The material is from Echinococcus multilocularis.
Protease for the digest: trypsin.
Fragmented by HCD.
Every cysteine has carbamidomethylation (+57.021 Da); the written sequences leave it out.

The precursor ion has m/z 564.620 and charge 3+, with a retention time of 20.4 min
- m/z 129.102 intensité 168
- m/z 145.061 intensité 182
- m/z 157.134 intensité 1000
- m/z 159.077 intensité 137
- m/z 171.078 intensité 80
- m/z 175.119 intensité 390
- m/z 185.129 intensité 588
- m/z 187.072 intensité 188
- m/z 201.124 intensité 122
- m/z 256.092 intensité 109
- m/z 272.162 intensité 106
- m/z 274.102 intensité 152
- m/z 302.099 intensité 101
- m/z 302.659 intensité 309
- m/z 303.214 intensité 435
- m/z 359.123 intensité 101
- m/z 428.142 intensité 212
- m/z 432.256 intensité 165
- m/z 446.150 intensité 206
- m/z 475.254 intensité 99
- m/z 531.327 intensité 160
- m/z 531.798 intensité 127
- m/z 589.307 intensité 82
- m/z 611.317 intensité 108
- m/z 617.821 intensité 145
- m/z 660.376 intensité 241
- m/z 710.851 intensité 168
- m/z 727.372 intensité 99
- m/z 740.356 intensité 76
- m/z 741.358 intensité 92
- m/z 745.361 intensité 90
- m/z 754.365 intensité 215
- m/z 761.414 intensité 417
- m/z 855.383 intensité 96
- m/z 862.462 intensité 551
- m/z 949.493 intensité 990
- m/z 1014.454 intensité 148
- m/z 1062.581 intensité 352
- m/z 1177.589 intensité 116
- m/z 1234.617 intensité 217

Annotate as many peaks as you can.
a2 = 157.134, y8 = 949.493, b2 = 185.129, y7 = 862.462, y2 = 303.214, y6 = 761.414, y1 = 175.119, y9 = 1062.581, y5 = 660.376, y11 = 1234.617, y14 2+ = 754.365, internal GE = 187.072, internal SG = 145.061, y13 2+ = 710.851, y3 = 432.256, y4 = 531.327, internal SGE = 274.102, y11 2+ = 617.821, internal AS = 159.077, y9 2+ = 531.798, internal LS = 201.124, internal SGE-H2O = 256.092, b3 = 272.162, internal EGD = 302.099, internal GEGD = 359.123, y8 2+ = 475.254, y14-H2O 2+ = 745.361, y10 2+ = 589.307

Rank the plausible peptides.
LASGEGDLSTTEVEKR
Certainty: 0.99

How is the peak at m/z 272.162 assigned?
m/z 272.162: b3, the first 3 residues (LAS), charge 1+.

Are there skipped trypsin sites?
The number of missed sites is 1: after K15.

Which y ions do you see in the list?
y1, y2, y3, y4, y5, y6, y7, y8, y9, y10, y11, y13 and y14.

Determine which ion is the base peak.
Ion: a2. m/z: 157.134. Corresponds to the first 2 residues (LA), charge 1+, minus CO.